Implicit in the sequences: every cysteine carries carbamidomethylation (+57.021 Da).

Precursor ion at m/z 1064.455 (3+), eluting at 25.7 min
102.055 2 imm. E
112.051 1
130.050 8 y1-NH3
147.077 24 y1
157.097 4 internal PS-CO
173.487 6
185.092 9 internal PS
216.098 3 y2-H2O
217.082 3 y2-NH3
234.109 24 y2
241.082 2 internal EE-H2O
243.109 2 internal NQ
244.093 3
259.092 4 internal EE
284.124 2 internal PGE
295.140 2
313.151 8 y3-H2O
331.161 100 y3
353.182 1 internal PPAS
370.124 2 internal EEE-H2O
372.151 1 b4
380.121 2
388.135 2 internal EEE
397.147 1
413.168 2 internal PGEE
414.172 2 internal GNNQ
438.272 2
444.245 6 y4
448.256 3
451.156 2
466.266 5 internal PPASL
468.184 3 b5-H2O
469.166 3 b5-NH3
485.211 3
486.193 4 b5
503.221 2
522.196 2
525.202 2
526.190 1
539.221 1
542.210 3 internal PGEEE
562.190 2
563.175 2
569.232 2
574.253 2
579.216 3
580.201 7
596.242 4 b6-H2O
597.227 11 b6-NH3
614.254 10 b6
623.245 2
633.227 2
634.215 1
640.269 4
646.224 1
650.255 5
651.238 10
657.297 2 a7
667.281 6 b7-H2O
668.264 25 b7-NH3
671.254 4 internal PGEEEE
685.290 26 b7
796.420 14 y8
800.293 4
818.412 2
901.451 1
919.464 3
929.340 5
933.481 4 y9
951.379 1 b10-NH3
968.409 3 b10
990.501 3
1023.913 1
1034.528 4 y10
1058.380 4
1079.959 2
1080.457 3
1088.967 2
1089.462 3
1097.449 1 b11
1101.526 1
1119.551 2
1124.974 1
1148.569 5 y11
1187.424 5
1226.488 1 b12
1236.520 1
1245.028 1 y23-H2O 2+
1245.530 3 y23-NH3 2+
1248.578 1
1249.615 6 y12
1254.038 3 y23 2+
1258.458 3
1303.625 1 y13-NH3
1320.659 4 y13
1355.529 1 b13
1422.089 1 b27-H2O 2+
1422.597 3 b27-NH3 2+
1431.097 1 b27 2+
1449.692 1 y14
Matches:
- AEGNNQAPGEEEEEEEEATNTHPPASLPSQ (99%)
Modified residues: none
Formula: C129H195N37O58
Monoisotopic mass: 3190.3447 Da
Bond coverage: 19 of 29
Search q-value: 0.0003
Species: Homo sapiens
Precursor neutral mass: 3190.343 Da
Cleavage: one end was not made by the enzyme
Residues the ladder does not order: A1-N4, P8-E10, P23-S26

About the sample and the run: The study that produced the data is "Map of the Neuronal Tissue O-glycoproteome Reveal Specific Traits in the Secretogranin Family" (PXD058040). This sample is of Homo sapiens origin. The sample: strain: SH-SY5Y; material: conditioned culture medium (secretome); genotype: wild type; medium: serum-free RPMI. Proteins were proteolysed with trypsin. Note that the data were acquired on Orbitrap Fusion with HCD fragmentation.